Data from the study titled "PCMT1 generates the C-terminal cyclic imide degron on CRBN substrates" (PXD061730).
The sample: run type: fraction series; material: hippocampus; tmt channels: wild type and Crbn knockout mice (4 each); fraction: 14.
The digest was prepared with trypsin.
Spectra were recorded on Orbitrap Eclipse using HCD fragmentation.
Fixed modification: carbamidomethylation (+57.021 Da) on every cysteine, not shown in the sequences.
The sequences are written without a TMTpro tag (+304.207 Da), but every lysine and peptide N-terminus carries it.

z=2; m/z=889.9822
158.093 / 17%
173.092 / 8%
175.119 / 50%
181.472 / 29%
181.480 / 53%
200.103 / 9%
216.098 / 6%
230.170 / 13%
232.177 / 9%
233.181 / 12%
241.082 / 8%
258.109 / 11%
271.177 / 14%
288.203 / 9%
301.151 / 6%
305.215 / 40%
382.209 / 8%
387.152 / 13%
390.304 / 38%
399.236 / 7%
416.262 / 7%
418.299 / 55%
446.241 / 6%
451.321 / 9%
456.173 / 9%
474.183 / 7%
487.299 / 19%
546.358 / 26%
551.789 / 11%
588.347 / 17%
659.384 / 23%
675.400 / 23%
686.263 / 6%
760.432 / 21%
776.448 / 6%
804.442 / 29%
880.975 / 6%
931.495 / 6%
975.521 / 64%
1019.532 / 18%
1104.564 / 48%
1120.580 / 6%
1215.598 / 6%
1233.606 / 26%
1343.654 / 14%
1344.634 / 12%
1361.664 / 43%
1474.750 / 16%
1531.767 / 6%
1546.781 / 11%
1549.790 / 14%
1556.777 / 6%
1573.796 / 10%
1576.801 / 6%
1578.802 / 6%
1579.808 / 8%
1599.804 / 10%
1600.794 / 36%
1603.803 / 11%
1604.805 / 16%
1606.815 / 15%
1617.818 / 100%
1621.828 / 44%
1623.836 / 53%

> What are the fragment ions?
175.12: y1 | 288.20: y2 | 416.26: y3 | 487.30: y4 | 588.35: y5 | 659.38: y6 | 760.43: y7 | 975.52: y9 | 1104.56: y10 | 1233.61: y11 | 1361.66: y12 | 418.30: b1 | 546.36: b2 | 675.40: b3 | 804.44: b4 | 1019.53: b6 | 1120.58: b7 | 158.09: y1-17 | 271.18: y2-17 | 399.24: y3-17 | 1215.60: y11-18 | 1343.65: y12-18 | 1344.63: y12-17 | 390.30: a1 | 776.45: a4 | 880.98: parent-18^2 | 173.09: TA internal | 200.10: AQ internal | 216.10: SQ internal | 258.11: QE internal | 301.15: QTA internal | 387.15: QEE internal | 474.18: QEES internal | 305.22: tag ion

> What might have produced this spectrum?
1. LQEESQTATAQLR (almost certain)

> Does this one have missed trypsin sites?
No, none.

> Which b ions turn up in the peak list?
b1, b2, b3, b4, b6 and b7.

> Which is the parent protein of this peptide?
Signal-induced proliferation-associated 1-like protein 2 (SIPA1L2, Q9P2F8, Homo sapiens), residues 1696 to 1708 (other genes whose proteins hold it: 1).

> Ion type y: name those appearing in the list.
y1, y2, y3, y4, y5, y6, y7, y9, y10, y11 and y12.